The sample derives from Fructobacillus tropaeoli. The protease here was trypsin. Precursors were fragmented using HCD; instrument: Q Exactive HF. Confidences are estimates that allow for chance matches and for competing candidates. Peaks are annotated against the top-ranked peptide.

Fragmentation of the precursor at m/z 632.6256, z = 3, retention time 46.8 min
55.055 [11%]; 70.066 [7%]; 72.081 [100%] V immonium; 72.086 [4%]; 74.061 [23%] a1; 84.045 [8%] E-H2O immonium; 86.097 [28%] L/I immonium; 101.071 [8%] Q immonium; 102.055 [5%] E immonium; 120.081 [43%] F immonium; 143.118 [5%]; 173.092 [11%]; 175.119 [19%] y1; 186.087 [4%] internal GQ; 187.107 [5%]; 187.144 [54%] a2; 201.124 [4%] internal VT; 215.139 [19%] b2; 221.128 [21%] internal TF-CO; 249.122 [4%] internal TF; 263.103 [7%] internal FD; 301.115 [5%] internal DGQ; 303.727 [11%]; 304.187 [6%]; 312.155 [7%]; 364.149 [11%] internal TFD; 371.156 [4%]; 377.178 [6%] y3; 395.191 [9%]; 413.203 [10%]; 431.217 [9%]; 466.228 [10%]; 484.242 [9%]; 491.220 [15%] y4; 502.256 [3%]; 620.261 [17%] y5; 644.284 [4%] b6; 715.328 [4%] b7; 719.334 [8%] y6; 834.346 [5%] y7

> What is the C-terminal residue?
Arginine, R.

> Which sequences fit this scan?
TLEDGQAVTFDVENSDR
Posterior probability: 0.99